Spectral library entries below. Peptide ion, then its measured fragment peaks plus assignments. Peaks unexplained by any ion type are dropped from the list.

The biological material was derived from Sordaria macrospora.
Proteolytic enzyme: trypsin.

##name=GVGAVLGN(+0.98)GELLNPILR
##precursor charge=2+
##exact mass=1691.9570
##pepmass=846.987
m/z (Th)	I [%]	Annotation
129.102	3	a2
157.097	2	b2
171.113	1	int(AV)
175.119	4	y1
185.164	2	int(VL-CO)
211.144	2	int(PI)
213.160	1	int(VL)
214.119	10	b3
228.134	8	int(LN)
257.161	11	a4
285.156	29	b4
288.203	2	y2
341.219	2	int(LLN)
356.229	15	a5
366.215	1	b5-H2O
384.224	11	b5
469.315	6	a6
479.302	3	b6-H2O
481.312	1	y4-NH3
497.309	3	b6
498.340	14	y4
595.357	1	y5-NH3
612.383	10	y5
725.467	9	y6
838.548	12	y7
967.593	5	y8
1024.614	31	y9
1122.623	2	y10-NH3
1139.643	32	y10
1178.649	5	y11-H2O
1196.668	100	y11
1291.729	2	y12-H2O
1309.752	62	y12
1408.810	12	y13
1536.872	2	y15
Reliability: near certain, 99%

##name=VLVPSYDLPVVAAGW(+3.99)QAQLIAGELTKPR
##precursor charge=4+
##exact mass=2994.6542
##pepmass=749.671
m/z (Th)	I [%]	Annotation
272.171	18	y2
296.196	8	int(PVV)
312.227	14	b3
319.141	3	int(W(+3.99)Q)
367.233	3	int(PVVA)
400.267	6	y3
463.181	38	int(PSYD)
501.314	8	y4
576.263	34	int(PSYDL)
614.394	10	y5
673.319	3	int(PSYDLP)
704.404	4	y13-NH3++
774.396	7	b7
800.465	35	y7
863.459	3	y16-NH3++
871.490	100	y8
871.972	22	y16++
887.481	20	b8
898.991	2	y17-NH3++
957.033	2	y18++
984.580	53	y9
1055.094	5	y20++
1083.607	13	b10
1097.664	25	y10
1225.720	31	y11
1296.752	38	y12
1424.813	15	y13
1614.876	14	y14
1671.904	84	y15
1813.987	64	y17
1913.058	37	y18
2109.179	75	y20
Reliability: very likely, 85%

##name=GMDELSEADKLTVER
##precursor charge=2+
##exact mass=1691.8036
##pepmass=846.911
m/z (Th)	I [%]	Annotation
161.074	6	a2
175.119	11	y1
189.069	7	b2
215.139	2	int(LT)
217.081	3	int(SE)
245.076	18	int(DE)
247.074	2	int(MD)
304.096	17	b3
304.159	5	y2
358.160	6	int(DEL)
376.117	2	int(MDE)
403.230	5	y3
405.143	6	a4
415.132	2	b4-H2O
433.139	14	b4
504.278	15	y4
518.228	6	a5
528.214	2	b5-H2O
530.786	2	y9++
546.225	4	b5
574.302	11	y10++
617.361	14	y5
630.844	11	y11++
633.251	2	b6
686.361	4	y12-H2O++
695.366	11	y12++
743.869	1	y13-H2O++
745.457	29	y6
752.878	14	y13++
762.294	2	b7
837.903	10	parent-H2O++
860.482	23	y7
931.525	34	y8
1042.556	4	y9-H2O
1060.561	31	y9
1129.582	5	y10-H2O
1147.595	100	y10
1189.533	4	b11
1242.659	2	y11-H2O
1260.679	23	y11
1371.645	2	b13-H2O
1389.709	6	y12
1504.741	8	y13
Reliability: near certain, 99%

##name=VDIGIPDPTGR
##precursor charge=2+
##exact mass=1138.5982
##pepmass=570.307
m/z (Th)	I [%]	Annotation
86.097	46	imm. L/I
143.118	5	int(IG-CO)
171.113	8	int(IG)
175.119	3	y1
187.107	3	a2
201.123	4	int(DI-CO)
213.087	1	int(PD)
215.102	10	b2
229.119	3	int(DI)
284.196	3	int(IGI)
286.139	15	int(DIG)
314.133	2	int(DPT)
321.662	3	y6++
328.185	6	b3
357.214	3	a4
367.198	2	b4-H2O
385.207	30	b4
399.223	6	int(DIGI)
412.229	2	y4-H2O
413.214	4	y4-NH3
430.241	98	y4
470.294	7	a5
498.292	4	b5
545.268	1	y5
625.292	2	y6-NH3
642.319	100	y6
755.398	5	y7
812.423	23	y8
925.503	5	y9
1040.524	1	y10
Reliability: near certain, 99%